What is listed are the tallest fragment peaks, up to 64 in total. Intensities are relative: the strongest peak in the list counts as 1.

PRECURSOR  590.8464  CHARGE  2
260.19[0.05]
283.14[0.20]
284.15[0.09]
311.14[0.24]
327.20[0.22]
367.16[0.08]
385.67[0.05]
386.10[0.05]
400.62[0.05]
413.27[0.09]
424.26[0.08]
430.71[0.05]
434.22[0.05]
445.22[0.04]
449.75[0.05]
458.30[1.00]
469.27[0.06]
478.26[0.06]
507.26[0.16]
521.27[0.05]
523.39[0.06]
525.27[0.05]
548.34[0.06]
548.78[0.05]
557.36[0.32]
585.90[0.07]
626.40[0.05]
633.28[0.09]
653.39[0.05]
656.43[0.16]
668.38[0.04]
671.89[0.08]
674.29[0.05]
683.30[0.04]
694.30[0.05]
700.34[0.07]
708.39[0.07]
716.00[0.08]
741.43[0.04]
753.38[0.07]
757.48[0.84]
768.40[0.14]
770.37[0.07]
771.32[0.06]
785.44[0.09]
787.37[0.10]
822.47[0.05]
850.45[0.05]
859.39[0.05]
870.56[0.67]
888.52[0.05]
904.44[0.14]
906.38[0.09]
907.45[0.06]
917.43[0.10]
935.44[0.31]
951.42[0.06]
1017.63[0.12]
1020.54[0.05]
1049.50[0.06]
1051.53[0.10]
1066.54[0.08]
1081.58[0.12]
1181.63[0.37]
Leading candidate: YFITVVPTKL
Conf.: 0.99
PTMs: none | Monoisotopic mass: 1179.6903 Da | Error: -10.2 ppm | Bonds covered: 7 of 9 | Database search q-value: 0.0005 | Source protein: Endoplasmic reticulum-Golgi intermediate compartment protein 2 (ERGIC2, Q96RQ1) | Residues: 249-258
Peak annotations: 458.30 = y4 | 757.48 = y7 | 870.56 = y8 | 557.36 = y5 | 311.14 = b2 | 327.20 = internal PTK | 283.14 = a2 | 656.43 = y6 | 507.26 = b4-H2O | 1017.63 = y9 | 413.27 = internal ITVV | 260.19 = y2 | 525.27 = b4

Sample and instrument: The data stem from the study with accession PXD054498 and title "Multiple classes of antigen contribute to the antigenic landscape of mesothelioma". The material is from Homo sapiens. Experimental condition: material: pleural effusion cells; clinical group: epithelioid malignant pleural mesothelioma; extract: HLA class I peptides (W6/32 immunoprecipitation). Was there a digestion step? No, the peptides were measured without protease treatment. Data were collected on Bruker Daltonics timsTOF series.